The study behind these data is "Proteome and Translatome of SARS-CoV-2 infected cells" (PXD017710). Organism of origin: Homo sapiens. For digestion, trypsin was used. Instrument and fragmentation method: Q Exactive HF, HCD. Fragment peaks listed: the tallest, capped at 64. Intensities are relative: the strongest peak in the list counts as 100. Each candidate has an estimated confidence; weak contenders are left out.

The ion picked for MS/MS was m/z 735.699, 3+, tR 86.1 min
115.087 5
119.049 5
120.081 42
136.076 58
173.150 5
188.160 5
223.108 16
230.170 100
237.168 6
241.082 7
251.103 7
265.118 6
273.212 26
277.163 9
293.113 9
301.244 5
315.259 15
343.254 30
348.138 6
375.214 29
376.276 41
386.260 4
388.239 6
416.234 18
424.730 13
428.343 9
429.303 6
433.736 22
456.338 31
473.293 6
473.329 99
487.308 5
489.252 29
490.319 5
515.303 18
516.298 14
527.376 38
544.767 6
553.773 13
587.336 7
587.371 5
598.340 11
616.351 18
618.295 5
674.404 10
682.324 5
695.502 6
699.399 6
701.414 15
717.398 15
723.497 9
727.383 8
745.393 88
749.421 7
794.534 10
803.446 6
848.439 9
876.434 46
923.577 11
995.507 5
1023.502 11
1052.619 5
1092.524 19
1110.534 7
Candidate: (tmt)-GEVTEMFSYEESNPK(tmt) (99%)
Modifications: a TMT 6/10/11-plex tag on the N-terminus and a TMT 6/10/11-plex tag on K15
Calculated monoisotopic mass: 2204.0713 Da
Share of listed intensity explained: 62%
Bond coverage: 12 of 14
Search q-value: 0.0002
Observed mass: 2204.075 Da
Peak identities:
376.276: y1
473.329: y2
237.168: y2^2
587.371: y3
674.404: y4
803.446: y5
416.234: b2
515.303: b3
616.351: b4
745.393: b5
876.434: b6
1023.502: b7
1110.534: b8
598.340: b4-18
727.383: b5-18
1092.524: b8-18
388.239: a2
487.308: a3
717.398: a5
848.439: a6
995.507: a7
223.108: internal-SY-28
251.103: internal-SY
265.118: internal-YE-28
293.113: internal-YE
120.081: Imm-F
136.076: Imm-Y
230.170: cleaved tag